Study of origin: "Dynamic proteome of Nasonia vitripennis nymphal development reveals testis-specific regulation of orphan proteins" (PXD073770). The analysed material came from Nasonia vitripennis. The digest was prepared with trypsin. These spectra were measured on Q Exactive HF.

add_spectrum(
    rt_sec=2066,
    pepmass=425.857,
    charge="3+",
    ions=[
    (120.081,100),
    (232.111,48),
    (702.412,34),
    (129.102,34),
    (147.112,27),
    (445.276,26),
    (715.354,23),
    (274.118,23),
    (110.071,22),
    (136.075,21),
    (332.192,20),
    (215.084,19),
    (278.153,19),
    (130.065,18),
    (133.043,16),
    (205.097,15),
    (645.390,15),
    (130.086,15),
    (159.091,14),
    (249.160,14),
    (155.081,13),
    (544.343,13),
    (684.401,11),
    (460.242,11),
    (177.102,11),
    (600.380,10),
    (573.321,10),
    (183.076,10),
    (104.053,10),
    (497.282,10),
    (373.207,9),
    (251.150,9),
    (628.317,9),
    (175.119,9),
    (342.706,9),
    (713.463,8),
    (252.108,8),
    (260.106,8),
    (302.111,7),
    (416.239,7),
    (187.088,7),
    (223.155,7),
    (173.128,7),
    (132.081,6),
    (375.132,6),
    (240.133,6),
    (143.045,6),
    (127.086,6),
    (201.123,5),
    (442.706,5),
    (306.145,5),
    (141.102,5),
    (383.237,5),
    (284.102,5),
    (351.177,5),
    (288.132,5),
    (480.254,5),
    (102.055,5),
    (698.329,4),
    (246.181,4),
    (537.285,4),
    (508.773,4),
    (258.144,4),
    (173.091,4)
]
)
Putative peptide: C(+57.02)VDWSMNHVK
Reliability: 99%
Lower-ranked matches: n/a
Mods: carbamidomethylation on C1 | Monoisotopic mass: 1274.5536 Da | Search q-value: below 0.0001 | Measured neutral mass: 1274.549 Da | Order taken from the database: C1-V2
Peak labels: 147.112 y1 | 246.181 y2 | 383.237 y3 | 497.282 y4 | 628.317 y5 | 715.354 y6 | 260.106 b2 | 375.132 b3 | 129.102 y1-H2O | 130.086 y1-NH3 | 480.254 y4-NH3 | 698.329 y6-NH3 | 442.706 y7-NH3++ | 133.043 a1 | 232.111 a2 | 351.177 int NHV | 104.053 M immonium | 110.071 H immonium | 159.091 W immonium
Another precursor seems to contribute: FGTVLGQK, 2+, precursor 425.24. Ions: 205.097 b2 | 306.145 b3 | 332.192 y3 | 445.276 y4 | 544.343 y5 | 645.390 y6 | 702.412 y7